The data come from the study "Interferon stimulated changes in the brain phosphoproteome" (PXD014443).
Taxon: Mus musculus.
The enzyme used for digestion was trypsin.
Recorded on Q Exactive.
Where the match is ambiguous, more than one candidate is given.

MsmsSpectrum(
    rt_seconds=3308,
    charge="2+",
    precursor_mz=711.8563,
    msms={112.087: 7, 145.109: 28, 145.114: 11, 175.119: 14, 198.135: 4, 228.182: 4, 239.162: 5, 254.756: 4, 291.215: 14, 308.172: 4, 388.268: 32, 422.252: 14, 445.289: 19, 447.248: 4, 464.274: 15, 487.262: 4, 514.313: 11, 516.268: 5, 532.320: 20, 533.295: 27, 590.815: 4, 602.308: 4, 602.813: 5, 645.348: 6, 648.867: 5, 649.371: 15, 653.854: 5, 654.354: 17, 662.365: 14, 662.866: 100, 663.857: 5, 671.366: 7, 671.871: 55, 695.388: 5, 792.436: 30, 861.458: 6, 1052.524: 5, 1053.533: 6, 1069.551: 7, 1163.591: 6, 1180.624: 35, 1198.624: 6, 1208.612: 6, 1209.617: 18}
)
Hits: {"[+144.1021]-YRS[+79.9663]PYSGPK[+144.1021]": "99%"}
Modified residues: an iTRAQ 4-plex tag on the N-terminus, phosphorylation on S3 and an iTRAQ 4-plex tag on K9
Molecular formula: C56[13C]6H96N15[15N]2O19P
Calculated monoisotopic mass: 1421.6948 Da
Backbone bonds with an ion: 8 of 8
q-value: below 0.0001
Organism: Mus musculus
Marked peaks:
m/z 112.087: R-NH3 immonium
m/z 145.109: intact tag
m/z 291.215: y1
m/z 308.172: b1
m/z 388.268: y2
m/z 445.289: y3
m/z 447.248: b2-NH3
m/z 464.274: b2
m/z 514.313: y4-H2O
m/z 532.320: y4
m/z 533.295: b3-H3PO4
m/z 662.866: precursor-H3PO4^2
m/z 695.388: y5
m/z 792.436: y6
m/z 861.458: y7-H3PO4